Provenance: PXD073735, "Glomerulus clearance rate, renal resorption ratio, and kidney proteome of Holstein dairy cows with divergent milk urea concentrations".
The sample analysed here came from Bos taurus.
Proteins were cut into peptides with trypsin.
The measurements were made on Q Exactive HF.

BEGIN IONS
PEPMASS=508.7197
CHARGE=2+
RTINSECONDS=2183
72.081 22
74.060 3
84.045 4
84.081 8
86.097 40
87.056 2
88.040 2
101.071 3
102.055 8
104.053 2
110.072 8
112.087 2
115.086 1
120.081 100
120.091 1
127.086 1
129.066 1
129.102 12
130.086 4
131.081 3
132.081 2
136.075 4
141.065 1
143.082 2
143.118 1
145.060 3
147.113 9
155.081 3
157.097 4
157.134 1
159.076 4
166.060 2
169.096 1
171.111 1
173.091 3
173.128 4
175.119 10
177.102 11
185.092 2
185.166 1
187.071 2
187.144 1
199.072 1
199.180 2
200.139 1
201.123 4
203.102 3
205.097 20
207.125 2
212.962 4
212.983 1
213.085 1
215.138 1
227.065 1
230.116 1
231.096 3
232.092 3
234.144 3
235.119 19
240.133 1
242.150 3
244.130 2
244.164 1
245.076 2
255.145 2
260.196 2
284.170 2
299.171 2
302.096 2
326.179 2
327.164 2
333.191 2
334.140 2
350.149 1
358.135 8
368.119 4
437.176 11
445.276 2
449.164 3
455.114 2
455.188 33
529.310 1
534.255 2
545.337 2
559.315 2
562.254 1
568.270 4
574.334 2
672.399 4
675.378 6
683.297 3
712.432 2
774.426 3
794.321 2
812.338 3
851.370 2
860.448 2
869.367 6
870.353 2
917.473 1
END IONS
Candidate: FGEDIPHSD 99%
Chemical formula: C44H61N11O17 | Calculated monoisotopic mass: 1015.4247 Da | Precursor mass error: +0.2 ppm | Explained intensity: 59% | Backbone bonds with an ion: 6 of 8 | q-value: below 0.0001 | Source protein: Protein deacetylase HDAC6 (HDAC6, A0A3Q1MFK1) | Order taken from the database: H7-D9
Ions assigned:
ion	m/z
y(3)	358.135
y(4)	455.188
y(5)	568.270
y(6)	683.297
y(7)	812.338
y(8)	869.367
b(2)	205.097
b(3)	334.140
b(4)	449.164
b(5)	562.254
y(4)-H2O	437.176
y(7)-H2O	794.321
a(2)	177.102
a(5)	534.255
GE-CO internal	159.076
GE internal	187.071
PH-CO internal	207.125
ED-H2O internal	227.065
PH internal	235.119
ED internal	245.076
GED internal	302.096
imm(E-H2O)	84.045
imm(L/I)	86.097
imm(D)	88.040
imm(E)	102.055
imm(H)	110.072
imm(F)	120.081
Probably co-isolated: SGSLLNNAIK (2+, m/z 508.79): b(2) 145.060, y(1) 147.113, b(3) 232.092, y(2) 260.196, y(4) 445.276, y(5) 559.315, y(6) 672.399